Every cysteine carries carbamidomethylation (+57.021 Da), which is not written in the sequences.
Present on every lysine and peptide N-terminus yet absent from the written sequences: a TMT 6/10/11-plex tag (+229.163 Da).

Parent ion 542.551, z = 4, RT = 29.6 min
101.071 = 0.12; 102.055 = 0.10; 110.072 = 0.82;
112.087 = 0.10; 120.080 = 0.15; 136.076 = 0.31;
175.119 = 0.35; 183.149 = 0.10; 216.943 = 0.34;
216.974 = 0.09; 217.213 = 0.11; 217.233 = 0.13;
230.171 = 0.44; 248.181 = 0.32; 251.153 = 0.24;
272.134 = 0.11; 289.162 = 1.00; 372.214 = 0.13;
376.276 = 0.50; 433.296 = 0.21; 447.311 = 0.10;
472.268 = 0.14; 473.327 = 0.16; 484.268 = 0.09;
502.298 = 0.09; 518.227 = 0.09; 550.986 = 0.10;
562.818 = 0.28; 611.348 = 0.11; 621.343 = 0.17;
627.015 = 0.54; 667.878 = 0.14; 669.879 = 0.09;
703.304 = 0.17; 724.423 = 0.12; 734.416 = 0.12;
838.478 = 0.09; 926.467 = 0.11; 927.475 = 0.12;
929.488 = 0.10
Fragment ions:
| m/z | ion |
|---|---|
| 175.119 | y1+ |
| 289.162 | y2+ |
| 518.227 | y4+ |
| 703.304 | y6+ |
| 929.488 | y8+ |
| 251.153 | b2++ |
| 372.214 | b4++ |
| 627.015 | b14+++ |
| 272.134 | y2-NH3+ |
| 484.268 | b2-NH3+ |
| 562.818 | b7-NH3++ |
| 611.348 | b8-NH3++ |
| 667.878 | b9-NH3++ |
| 724.423 | b10-NH3++ |
| 101.071 | imm Q |
| 102.055 | imm E |
| 112.087 | imm R-NH3 |
| 230.171 | tag ion |
Interpretation: RDLEIERPILGQNDNR
How sure: very likely, 90%
Order taken from the database: R1-D2, L3-E4, I5-P8, G11-Q12, N13-D14

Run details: The sample was prepared from Rattus norvegicus. Experimental condition: material: adenohypophysis; multiplexed conditions: negative control and GnRH (gonadorelin) treated. Proteins were proteolysed with trypsin. Recorded with HCD fragmentation (instrument: Q Exactive HF).